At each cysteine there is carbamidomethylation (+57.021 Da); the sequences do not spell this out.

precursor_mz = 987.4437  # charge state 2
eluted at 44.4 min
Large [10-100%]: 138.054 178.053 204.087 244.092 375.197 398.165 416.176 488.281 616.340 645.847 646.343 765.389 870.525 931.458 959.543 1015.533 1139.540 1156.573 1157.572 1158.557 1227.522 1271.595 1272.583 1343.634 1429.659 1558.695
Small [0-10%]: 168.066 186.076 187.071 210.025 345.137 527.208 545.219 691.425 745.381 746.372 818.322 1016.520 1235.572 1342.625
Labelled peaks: 1157.572: y9 isotope, 1156.573: y9, 1429.659: y12, 375.197: y3, 1558.695: y13, 398.165: b5-H2O, 1271.595: y10, 616.340: y5, 488.281: y4, 244.092: b3, 1139.540: y9-NH3, 931.458: y7, 416.176: b5, 745.381: y6, 818.322: b9, 545.219: b6, 345.137: b4, 187.071: int. GE, 527.208: b6-H2O, 1342.625: y11
Proposed sequence: GGETAQ(+0.98)SADPQWEQLNNK
Confidence: near certain
Could also be: none
Mass error: -1.7 ppm
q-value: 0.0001
From protein: Heparin cofactor 2 (SERPIND1, P05546)
Protein positions: 31-48
Organism: Homo sapiens
Observed mass: 1972.873 Da
Residues whose order the peaks leave open: G1-E3, P10-Q11, N16-K18

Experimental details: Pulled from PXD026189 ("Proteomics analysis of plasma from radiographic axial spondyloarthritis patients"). The sample was obtained from Homo sapiens. Conditions of this sample: material: depleted plasma; treatment: adalimumab; clinical group: axial spondyloarthritis, non-responder. Cleaved with trypsin. Spectra from Q Exactive HF.